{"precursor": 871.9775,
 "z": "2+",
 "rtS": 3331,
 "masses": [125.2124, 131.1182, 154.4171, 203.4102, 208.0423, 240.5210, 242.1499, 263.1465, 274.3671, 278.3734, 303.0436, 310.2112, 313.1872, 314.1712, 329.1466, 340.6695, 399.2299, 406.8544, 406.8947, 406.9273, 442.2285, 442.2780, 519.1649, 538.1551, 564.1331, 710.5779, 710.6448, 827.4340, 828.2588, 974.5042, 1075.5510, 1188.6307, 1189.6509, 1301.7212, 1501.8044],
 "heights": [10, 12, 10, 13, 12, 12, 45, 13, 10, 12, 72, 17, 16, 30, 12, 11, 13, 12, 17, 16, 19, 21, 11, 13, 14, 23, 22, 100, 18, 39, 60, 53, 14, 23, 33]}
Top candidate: IQAELLTFPNSSPGLR
Certainty: 0.99
Elemental formula: C78H127N21O24 | Mass error: +2.4 ppm | Cleavages seen: 8 of 15 | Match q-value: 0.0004 | Protein: Cadherin-1 (CDH1, P12830) | Residues: 135-150 | Taxon: Homo sapiens | Measured neutral mass: 1741.940 Da | Specificity: one end was not made by the enzyme | Stretches of unproven order: I1-Q2, P9-S12, P13-R16
Identified fragments: b2+ (242.1499); b3+ (313.1872); int. AEL (314.1712); int. QAE (329.1466); b4+ (442.2285); y4+ (442.2780); y8+ (827.4340); y9+ (974.5042); y10+ (1075.5510); y11+ (1188.6307); y12+ (1301.7212); y14+ (1501.8044)

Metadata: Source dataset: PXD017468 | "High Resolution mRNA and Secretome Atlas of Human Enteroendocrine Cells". Source species: Homo sapiens. Sample details: material: organoid conditioned medium; treatment: forskolin; dose: 10 µM; time: 24 h secretion after 5 days differentiation; extract: 10 kDa filtrate, endogenous peptides. Proteins were digested with trypsin. Instrument used: Q Exactive HF. Fragmentation used: HCD.